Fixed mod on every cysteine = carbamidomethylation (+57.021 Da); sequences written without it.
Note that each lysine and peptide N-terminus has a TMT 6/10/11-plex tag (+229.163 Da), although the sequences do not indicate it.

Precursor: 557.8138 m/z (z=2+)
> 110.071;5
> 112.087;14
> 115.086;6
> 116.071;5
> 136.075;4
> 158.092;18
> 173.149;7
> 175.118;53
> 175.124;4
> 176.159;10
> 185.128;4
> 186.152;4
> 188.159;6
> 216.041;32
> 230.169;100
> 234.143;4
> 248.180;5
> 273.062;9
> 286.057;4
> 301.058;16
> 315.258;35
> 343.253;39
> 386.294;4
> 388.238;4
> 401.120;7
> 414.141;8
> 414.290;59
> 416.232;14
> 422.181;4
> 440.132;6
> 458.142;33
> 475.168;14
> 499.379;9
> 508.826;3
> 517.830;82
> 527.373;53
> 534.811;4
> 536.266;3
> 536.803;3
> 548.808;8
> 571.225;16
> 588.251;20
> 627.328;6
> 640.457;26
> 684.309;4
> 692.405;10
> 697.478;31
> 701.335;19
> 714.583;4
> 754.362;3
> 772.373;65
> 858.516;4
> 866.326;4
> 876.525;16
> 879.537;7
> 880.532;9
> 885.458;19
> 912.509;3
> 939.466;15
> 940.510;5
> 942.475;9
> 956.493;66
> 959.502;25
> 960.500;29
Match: IAILGY[+79.9663]R (99%)
Theoretical neutral mass: 1113.6150 Da | Precursor mass error: -1.8 ppm | Intensity explained: 64% | Bond coverage: 6 of 6 | Protein: GTP-binding protein Rheb (RHEB, Q15382) | Organism: Homo sapiens | Precursor neutral mass: 1113.613 Da
Marked peaks:
- 175.118: y1 +R
- 475.168: y3 +GY[+79.9663]
- 588.251: y4 +L
- 701.335: y5 +I
- 772.373: y6 +A
- 343.253: b1 +I
- 414.290: b2 +A
- 527.373: b3 +I
- 640.457: b4 +L
- 697.478: b5 +G
- 940.510: b6 +Y[+79.9663]
- 158.092: y1-NH3
- 401.120: y2-NH3
- 458.142: y3-NH3
- 571.225: y4-NH3
- 684.309: y5-NH3
- 315.258: a1
- 386.294: a2
- 499.379: a3
- 912.509: a6
- 508.826: prec-H3PO4++
- 548.808: prec-H2O++
- 185.128: int AI
- 273.062: int GY[+79.9663]-CO
- 301.058: int GY[+79.9663]
- 414.141: int LGY[+79.9663]
- 112.087: imm(R-NH3)
- 136.075: imm(Y)
- 216.041: imm(Y(ph))
- 230.169: intact tag

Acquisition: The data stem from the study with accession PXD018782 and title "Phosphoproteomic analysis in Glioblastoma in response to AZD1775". The sample was taken from Homo sapiens. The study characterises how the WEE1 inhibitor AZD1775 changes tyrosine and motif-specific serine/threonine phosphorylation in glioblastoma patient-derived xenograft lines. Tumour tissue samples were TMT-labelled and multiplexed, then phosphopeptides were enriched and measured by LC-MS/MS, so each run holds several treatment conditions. Sample conditions: strain: patient-derived xenograft line GBM12; material: glioblastoma xenograft tumour tissue; health: glioblastoma; method: TMT5plex labelling. Protease for the digest: trypsin. Fragmentation | HCD.